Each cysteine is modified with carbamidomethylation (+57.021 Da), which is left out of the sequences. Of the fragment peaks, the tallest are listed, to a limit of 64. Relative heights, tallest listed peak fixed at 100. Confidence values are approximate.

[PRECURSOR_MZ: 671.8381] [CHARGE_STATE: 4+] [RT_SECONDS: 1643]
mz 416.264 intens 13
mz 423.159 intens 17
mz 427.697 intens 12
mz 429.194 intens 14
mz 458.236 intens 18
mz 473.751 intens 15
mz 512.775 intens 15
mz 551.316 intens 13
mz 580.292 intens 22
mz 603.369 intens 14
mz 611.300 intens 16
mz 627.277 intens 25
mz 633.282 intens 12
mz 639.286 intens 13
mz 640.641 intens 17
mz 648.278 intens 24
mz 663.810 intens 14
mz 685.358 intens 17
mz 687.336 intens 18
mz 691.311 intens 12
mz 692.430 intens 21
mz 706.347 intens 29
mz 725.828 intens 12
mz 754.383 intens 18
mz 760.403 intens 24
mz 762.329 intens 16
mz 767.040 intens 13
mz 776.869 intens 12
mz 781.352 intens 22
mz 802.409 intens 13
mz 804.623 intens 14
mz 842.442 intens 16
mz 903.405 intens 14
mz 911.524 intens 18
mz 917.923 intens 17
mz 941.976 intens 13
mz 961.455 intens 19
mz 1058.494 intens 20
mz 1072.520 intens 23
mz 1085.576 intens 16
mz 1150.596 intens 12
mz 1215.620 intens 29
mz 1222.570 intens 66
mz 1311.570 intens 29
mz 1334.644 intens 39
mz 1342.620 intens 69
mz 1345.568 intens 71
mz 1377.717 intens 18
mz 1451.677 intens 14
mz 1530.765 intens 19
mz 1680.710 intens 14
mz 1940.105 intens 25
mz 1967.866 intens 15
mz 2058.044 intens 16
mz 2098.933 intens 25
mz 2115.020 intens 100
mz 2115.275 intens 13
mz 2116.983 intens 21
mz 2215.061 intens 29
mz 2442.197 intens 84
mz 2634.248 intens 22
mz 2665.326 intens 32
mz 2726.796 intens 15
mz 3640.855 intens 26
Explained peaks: y8 2+ = 473.751 | b5-H2O = 551.316 | y21 4+ = 611.300 | y15 2+ = 917.923 | y16 2+ = 961.455 | y18 2+ = 1058.494 | b11-H2O = 1215.620 | y12 = 1451.677 | b17 = 1967.866 | y18-NH3 = 2098.933 | y19 = 2215.061 | y21 = 2442.197
Likeliest peptide: EIINVGHSFHVNFEDNDN[+0.9840]RSVLK
Posterior probability: 25%
Alternative assignments: EIINVGHSFHVNFEDN[+0.9840]DNRSVLK [15%]

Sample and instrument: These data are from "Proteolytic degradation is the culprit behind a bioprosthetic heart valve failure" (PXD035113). Derived from Homo sapiens. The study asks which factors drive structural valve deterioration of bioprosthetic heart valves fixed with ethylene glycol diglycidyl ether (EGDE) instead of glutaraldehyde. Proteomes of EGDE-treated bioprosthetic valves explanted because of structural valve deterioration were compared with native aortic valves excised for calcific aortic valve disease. Enzymatic digestion was performed using trypsin. Source instrument: maXis.